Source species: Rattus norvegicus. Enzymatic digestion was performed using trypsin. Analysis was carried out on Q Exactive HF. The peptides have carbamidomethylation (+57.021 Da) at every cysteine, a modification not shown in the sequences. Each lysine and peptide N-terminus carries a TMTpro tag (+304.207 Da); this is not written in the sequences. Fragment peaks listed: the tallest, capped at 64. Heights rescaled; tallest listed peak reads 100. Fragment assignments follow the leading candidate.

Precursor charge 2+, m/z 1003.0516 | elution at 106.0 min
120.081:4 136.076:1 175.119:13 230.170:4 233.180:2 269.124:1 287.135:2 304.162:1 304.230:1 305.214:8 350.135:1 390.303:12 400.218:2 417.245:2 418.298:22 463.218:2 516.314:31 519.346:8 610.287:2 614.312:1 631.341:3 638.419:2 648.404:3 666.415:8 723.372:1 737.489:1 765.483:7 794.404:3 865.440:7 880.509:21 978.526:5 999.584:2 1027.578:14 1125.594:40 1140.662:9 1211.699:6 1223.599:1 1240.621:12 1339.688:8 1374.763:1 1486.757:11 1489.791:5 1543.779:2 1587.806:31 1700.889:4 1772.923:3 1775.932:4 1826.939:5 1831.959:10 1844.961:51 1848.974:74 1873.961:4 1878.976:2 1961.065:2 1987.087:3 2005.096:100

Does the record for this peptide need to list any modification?
No modification to report.

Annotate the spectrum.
[(2005.096, "precursor"), (1125.594, "y9"), (516.314, "y4"), (1587.806, "y13"), (418.298, "b1"), (880.509, "b5"), (1027.578, "b6"), (175.119, "y1"), (1240.621, "y10"), (390.303, "a1"), (1486.757, "y12"), (1140.662, "b7"), (305.214, "tag ion"), (666.415, "b3"), (519.346, "b2"), (1339.688, "y11"), (765.483, "b4"), (865.440, "y7"), (1211.699, "b8"), (1489.791, "b10"), (978.526, "y8"), (120.081, "imm(F)"), (794.404, "y6"), (631.341, "y5"), (648.404, "b3-H2O"), (638.419, "a3"), (400.218, "y3-NH3"), (417.245, "y3"), (463.218, "TFVD internal"), (999.584, "a6"), (287.135, "y2-NH3"), (304.162, "y2"), (1223.599, "y10-NH3"), (737.489, "a4"), (350.135, "AYD internal"), (614.312, "y5-NH3"), (136.076, "imm(Y)"), (1374.763, "b9")]

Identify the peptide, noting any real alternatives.
* ITFVDFIAYDVLER | very strong

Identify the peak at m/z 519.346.
m/z 519.346 is b2: the first 2 residues (IT), charge 1+.

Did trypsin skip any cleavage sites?
No.

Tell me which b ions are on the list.
b1, b2, b3, b4, b5, b6, b7, b8, b9 and b10.

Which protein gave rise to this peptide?
Glutathione S-transferase Mu 7 (Gstm7, P08009), residues 153 to 166; the same sequence is also encoded elsewhere (other genes: 1).